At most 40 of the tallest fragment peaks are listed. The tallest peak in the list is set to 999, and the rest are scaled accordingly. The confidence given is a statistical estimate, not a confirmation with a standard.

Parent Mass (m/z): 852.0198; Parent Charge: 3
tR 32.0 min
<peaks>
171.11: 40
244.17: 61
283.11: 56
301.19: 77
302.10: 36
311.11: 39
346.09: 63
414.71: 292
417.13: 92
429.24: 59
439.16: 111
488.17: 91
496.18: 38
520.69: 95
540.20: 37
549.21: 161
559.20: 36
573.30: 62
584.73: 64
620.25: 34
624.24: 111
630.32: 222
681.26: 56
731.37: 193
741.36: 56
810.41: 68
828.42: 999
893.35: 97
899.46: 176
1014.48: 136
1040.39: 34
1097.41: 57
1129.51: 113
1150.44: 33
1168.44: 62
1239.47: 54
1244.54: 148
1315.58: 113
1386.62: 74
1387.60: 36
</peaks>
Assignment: M(ox)YQGGAGPDM(ox)GAAADDDAPTGGSGAGPK (firm)
Modified residues: oxidation on M1 and oxidation on M10 | Elemental formula: C102H156N30O43S2 | Share of listed intensity explained: 83% | Cleavages seen: 21 of 27 | Residues the ladder does not order: M1-Y2, G5-A6, P8-D9, G22-S23, G24-A25, P27-K28
Ion assignments:
<peaks>
171.11: 40 "?"
244.17: 61 "y2"
283.11: 56 "a2"
301.19: 77 "y3"
302.10: 36 "int(ADD)"
311.11: 39 "b2"
346.09: 63 "int(DDD)"
414.71: 292 "y10^2"
417.13: 92 "?"
429.24: 59 "y5"
439.16: 111 "b3"
488.17: 91 "?"
496.18: 38 "b4"
520.69: 95 "?"
540.20: 37 "?"
549.21: 161 "?"
559.20: 36 "?"
573.30: 62 "y7"
584.73: 64 "?"
620.25: 34 "?"
624.24: 111 "b6"
630.32: 222 "y8"
681.26: 56 "b7"
731.37: 193 "y9"
741.36: 56 "?"
810.41: 68 "y10-H2O"
828.42: 999 "y10"
893.35: 97 "b9"
899.46: 176 "y11"
1014.48: 136 "y12"
1040.39: 34 "b10"
1097.41: 57 "b11"
1129.51: 113 "y13"
1150.44: 33 "b12-H2O"
1168.44: 62 "b12"
1239.47: 54 "b13"
1244.54: 148 "y14"
1315.58: 113 "y15"
1386.62: 74 "y16"
1387.60: 36 "?"
</peaks>

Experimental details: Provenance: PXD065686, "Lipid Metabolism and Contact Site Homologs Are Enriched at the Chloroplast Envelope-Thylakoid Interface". Origin (species): Lathyrus oleraceus. Conditions of this sample: material: chloroplast membrane fraction; extract: sucrose gradient membrane fraction, in-gel tryptic digest. Digestion was done with trypsin. Run on Orbitrap Eclipse.